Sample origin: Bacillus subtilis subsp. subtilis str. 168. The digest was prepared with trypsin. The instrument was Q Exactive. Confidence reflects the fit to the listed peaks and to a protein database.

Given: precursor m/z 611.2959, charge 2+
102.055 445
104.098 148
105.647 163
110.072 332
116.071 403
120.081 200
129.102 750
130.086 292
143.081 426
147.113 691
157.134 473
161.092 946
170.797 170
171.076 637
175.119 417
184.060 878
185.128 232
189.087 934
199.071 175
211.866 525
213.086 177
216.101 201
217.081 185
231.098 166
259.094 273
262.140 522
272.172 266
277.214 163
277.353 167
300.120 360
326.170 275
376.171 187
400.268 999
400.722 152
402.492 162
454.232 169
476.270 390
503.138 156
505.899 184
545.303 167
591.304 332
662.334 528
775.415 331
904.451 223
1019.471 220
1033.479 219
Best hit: TSEELADTIDK
Probability correct: 99%
Other possibilities: n/a
Modifications: none | Molecular formula: C50H84N12O23 | Calculated mass: 1220.5772 Da | Error: +0.0 ppm | Intensity explained: 45% | Cleavages seen: 8 of 10 | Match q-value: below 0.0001 | Protein: Ribosomal RNA large subunit methyltransferase H (rlmH, Q45601) | Organism: Bacillus subtilis | Measured neutral mass: 1220.577 Da | Residues whose order the peaks leave open: T1-S2, T8-I9
Fragment ions: Imm-E at 102.06 | y1-H2O at 129.10 | y1-NH3 at 130.09 | y1 at 147.11 | a2 at 161.09 | b2-H2O at 171.08 | b2 at 189.09 | y2 at 262.14 | b3-H2O at 300.12 | y4 at 476.27 | y5 at 591.30 | y6 at 662.33 | y7 at 775.42 | y8 at 904.45